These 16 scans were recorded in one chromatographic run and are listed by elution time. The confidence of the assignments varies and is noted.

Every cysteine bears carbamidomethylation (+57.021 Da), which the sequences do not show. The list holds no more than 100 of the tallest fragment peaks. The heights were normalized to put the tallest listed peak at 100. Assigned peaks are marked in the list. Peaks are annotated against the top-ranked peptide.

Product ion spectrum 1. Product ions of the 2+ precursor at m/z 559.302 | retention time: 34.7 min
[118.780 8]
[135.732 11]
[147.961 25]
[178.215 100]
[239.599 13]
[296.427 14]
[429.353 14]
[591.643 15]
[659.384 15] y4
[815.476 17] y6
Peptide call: NSTGVEIK[GG]R
P(correct): 90%
PTMs: a diglycine remnant of ubiquitin on K8; Protein: CCR4-NOT transcription complex subunit 11 (CNOT11, Q9UKZ1); Neutral mass: 1116.589 Da; Residues whose order the peaks leave open: N1-T3, G4-V5, E6-R9

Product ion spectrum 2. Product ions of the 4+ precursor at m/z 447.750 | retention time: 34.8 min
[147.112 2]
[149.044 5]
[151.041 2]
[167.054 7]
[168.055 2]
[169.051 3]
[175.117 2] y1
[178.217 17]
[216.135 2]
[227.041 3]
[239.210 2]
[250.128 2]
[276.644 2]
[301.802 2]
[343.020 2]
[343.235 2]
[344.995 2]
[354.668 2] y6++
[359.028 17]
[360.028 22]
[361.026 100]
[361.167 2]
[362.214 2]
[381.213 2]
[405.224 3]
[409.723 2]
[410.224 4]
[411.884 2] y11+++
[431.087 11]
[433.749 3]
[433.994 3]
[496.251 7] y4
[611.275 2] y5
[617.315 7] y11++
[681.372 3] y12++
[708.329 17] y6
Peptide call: IK[GG]AKPVNSKPDSAYR
P(correct): 70%
Also possible: IKAK[GG]PVNSKPDSAYR (15%)
Protein: Fatty acid CoA ligase Acsl3 (ACSL3, O95573); Neutral mass: 1786.971 Da

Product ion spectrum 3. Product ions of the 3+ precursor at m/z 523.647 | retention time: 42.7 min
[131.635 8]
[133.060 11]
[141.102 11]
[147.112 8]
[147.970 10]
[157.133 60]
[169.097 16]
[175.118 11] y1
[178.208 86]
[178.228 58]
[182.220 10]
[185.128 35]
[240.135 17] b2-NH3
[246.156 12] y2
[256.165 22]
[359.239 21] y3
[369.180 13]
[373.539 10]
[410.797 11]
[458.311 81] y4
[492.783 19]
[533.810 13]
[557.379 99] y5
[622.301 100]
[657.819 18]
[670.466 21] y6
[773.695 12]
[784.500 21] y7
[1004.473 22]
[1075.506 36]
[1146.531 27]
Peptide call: KQK[GG]ASQNLVVLAR
P(correct): 65%
Also possible: K[GG]QKASQNLVVLAR (30%)
Protein: Protein unc-45 homolog A (UNC45A, Q9H3U1); Neutral mass: 1567.919 Da

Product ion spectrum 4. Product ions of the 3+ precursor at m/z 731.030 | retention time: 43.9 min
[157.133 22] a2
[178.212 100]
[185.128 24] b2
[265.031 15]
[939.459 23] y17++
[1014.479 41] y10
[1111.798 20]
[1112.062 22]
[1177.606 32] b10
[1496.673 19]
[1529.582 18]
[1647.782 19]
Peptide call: LAELQAK[GG]HGDPGDAAQQEAK
P(correct): 60%
Neutral mass: 2190.068 Da

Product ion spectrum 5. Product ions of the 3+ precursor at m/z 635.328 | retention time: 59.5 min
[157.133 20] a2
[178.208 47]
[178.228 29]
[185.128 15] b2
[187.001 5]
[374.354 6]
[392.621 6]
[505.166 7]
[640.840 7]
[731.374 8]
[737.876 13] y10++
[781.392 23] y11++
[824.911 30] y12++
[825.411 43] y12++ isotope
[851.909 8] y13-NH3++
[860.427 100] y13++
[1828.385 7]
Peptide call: ALASSGFK[GG]YLEYERR
P(correct): 90%
PTMs: a diglycine remnant of ubiquitin on K8; Protein: Interferon regulatory factor 2-binding protein 1 (IRF2BP1, Q8IU81); Neutral mass: 1902.962 Da; Residues whose order the peaks leave open: A1-L2, G6-R15

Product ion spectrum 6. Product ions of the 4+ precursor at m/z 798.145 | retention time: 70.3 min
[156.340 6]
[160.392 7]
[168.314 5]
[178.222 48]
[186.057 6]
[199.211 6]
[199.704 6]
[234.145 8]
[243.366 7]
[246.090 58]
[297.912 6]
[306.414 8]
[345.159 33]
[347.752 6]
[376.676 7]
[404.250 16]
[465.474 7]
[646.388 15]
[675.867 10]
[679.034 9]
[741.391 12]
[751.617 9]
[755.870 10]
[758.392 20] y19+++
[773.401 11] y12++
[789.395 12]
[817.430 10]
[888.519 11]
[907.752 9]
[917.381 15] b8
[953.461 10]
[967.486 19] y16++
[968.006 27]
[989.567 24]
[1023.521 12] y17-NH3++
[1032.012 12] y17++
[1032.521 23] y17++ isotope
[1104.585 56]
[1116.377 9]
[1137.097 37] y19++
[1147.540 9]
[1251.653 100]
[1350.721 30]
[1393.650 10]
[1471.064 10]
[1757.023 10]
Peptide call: VAHSFNCTPIEGMLSHQLKQHVIDGEK[GG]
P(correct): 50%
Also possible: VAHSFNCTPIEGMLSHQLK[GG]QHVIDGEK (10%)
Neutral mass: 3188.551 Da

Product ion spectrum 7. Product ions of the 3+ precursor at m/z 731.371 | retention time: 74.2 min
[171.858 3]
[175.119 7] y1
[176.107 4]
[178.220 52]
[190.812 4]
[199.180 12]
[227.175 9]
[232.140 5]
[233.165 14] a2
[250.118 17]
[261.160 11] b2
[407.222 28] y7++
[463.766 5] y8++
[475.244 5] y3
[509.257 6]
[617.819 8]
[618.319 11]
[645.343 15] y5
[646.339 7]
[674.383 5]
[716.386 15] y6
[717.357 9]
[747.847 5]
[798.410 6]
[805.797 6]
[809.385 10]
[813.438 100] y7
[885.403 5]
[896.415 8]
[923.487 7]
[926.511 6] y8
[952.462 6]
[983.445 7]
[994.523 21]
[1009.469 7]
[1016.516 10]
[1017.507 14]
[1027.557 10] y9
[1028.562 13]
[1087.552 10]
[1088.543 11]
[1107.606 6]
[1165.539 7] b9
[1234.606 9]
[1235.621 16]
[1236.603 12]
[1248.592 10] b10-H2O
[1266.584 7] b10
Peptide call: IFMEK[GG]GDMVTLPAGIYHR
P(correct): 90%
PTMs: a diglycine remnant of ubiquitin on K5; Protein: Acireductone dioxygenase (ADI1, Q9BV57); Neutral mass: 2191.091 Da; Residues whose order the peaks leave open: I1-F2, M3-V9, G14-I15, Y16-H17

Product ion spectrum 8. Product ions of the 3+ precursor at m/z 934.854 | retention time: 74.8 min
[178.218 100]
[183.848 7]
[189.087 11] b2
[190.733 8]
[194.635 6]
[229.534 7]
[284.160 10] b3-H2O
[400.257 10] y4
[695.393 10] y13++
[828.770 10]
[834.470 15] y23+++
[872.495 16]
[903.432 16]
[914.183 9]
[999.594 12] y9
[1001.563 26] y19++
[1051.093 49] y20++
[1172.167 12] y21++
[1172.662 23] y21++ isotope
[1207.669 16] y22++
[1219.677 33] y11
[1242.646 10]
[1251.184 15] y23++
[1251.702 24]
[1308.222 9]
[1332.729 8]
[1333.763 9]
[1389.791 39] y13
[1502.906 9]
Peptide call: TSLSAK[GG]VNNASLIGLGYTQTLRPGVK
P(correct): 90%
PTMs: a diglycine remnant of ubiquitin on K6; Protein: Non-selective voltage-gated ion channel VDAC3 (VDAC3, Q9Y277); Neutral mass: 2801.540 Da; Residues whose order the peaks leave open: T1-S2, N8-I13, G14-L15, G16-Y17, T18-R22, P23-K26

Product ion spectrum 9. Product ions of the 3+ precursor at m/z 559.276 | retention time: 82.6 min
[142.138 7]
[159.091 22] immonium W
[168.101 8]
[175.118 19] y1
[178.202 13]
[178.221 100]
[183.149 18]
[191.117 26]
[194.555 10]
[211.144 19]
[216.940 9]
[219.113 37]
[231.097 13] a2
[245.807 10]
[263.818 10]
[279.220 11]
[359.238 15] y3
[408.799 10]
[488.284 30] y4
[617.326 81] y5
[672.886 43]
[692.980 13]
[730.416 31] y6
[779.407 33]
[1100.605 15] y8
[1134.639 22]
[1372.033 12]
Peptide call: EEMWQK[GG]IEELAR
P(correct): 99%
PTMs: a diglycine remnant of ubiquitin on K6; Protein: Serine/threonine-protein phosphatase 2A 56 kDa regulatory subunit delta isoform (PPP2R5D, Q14738); Neutral mass: 1674.806 Da; Residues whose order the peaks leave open: E1-W4, Q5-K6, L10-A11

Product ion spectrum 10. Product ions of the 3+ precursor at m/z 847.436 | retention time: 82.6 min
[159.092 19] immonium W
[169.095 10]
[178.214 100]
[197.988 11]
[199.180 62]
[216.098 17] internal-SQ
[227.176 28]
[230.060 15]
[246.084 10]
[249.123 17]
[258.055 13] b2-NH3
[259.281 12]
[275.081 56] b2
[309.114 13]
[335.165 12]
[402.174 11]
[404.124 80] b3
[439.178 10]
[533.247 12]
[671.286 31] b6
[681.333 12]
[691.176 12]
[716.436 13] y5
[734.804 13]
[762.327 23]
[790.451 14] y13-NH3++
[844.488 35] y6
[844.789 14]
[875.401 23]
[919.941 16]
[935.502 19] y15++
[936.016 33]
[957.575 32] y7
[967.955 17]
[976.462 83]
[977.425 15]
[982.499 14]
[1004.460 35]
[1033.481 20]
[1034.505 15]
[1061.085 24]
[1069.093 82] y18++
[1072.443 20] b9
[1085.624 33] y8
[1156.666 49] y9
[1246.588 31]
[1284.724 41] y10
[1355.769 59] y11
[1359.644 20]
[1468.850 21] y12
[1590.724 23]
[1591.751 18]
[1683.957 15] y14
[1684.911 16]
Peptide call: CNEPAVWSQLAQAQLQK[GG]DLVK
P(correct): 90%
Also possible: CNEPAVWSQLAQAQLQKDLVK[GG] (10%)
PTMs: a diglycine remnant of ubiquitin on K17; Protein: Clathrin heavy chain 2 (CLTCL1, P53675); Neutral mass: 2539.286 Da; Residues whose order the peaks leave open: C1-N2, P4-V6, S8-Q9, K17-K21

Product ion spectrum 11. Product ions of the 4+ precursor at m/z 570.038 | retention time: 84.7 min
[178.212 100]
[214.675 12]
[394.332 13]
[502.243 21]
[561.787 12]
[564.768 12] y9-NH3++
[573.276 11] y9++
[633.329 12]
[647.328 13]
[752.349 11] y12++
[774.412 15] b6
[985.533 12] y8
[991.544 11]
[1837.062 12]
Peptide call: K[GG]LMSSLPNFCGIFNHLER
P(correct): 60%
Neutral mass: 2276.123 Da

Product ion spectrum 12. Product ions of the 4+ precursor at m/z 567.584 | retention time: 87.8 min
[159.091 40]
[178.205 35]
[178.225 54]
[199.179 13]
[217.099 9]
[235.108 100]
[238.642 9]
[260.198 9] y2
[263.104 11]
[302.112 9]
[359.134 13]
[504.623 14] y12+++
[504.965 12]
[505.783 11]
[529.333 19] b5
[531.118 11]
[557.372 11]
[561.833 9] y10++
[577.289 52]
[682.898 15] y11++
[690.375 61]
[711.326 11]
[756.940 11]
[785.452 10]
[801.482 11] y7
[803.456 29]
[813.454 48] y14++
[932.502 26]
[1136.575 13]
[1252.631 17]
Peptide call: KLLSSLGGFK[GG]LAHGLLEELK
P(correct): 85%
PTMs: a diglycine remnant of ubiquitin on K10; Protein: Stalled ribosome sensor GCN1 (GCN1, Q92616); Neutral mass: 2266.307 Da; Residues whose order the peaks leave open: K1-S5, L11-H13, G14-E18, L19-K20

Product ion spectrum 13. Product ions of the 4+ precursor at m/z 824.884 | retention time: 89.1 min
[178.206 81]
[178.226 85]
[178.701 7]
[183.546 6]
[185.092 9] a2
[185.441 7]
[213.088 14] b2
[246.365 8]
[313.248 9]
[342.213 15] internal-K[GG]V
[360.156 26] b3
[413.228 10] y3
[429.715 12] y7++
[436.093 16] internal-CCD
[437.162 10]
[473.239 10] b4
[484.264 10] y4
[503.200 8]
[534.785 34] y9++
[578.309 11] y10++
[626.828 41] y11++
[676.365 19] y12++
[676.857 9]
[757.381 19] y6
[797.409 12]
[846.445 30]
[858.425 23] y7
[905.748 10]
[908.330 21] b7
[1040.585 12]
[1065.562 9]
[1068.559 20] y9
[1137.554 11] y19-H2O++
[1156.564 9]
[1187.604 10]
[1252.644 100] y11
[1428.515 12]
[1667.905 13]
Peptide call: DPFLCCDPYSGDLYK[GG]VPSPLTCLAHTR
P(correct): 90%
PTMs: a diglycine remnant of ubiquitin on K15; Protein: Kelch repeat and BTB domain-containing protein 6 (KBTBD6, Q86V97); Neutral mass: 3295.507 Da; Residues whose order the peaks leave open: D1-P2, C5-D7, P8-K15, P19-L20, C22-L23, H25-R27

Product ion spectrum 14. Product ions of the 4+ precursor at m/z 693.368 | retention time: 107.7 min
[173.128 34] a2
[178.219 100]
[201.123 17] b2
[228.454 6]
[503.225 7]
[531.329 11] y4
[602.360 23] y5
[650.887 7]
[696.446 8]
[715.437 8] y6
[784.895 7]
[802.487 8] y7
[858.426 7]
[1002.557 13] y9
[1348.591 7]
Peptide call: SLEGDLEDLKDQIAQLEASLAAAK[GG]K
P(correct): 85%
PTMs: a diglycine remnant of ubiquitin on K24; Protein: Lamin-B1 (LMNB1, P20700); Neutral mass: 2769.443 Da; Residues whose order the peaks leave open: S1-L2, E3-L16, E17-A18, A22-K25

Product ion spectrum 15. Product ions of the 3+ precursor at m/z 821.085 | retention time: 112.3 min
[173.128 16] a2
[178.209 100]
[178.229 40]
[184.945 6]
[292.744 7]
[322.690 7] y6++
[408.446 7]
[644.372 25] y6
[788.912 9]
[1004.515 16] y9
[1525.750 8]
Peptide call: SLFDYFLTDLK[GG]CSLPATLSR
P(correct): 60%
Neutral mass: 2460.233 Da

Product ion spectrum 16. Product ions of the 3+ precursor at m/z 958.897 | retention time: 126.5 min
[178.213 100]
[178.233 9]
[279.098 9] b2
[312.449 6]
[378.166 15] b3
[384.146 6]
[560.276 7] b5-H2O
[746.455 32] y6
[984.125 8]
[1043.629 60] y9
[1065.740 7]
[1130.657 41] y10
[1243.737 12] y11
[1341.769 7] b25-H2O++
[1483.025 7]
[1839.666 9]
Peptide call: DYVISLGVVKPLLSFISPSIPITFLR
P(correct): 60%
Neutral mass: 2873.669 Da

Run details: Species sampled: Homo sapiens. HEK293T lysates trypsin-digested; K-ε-GG ubiquitin remnant peptides enriched (PTMScan kit); EASY-nLC 1200 C18 120-min gradient; Orbitrap Fusion Lumos DDA, HCD 30%. Recorded for this sample: strain: HEK293T; material: cells; genotype: mysterin RING finger mutant (H4014N) overexpression; extract: K-ε-GG ubiquitin remnant peptide enrichment. enzyme=trypsin. The spectra come from Orbitrap Fusion Lumos, and fragmentation was by HCD.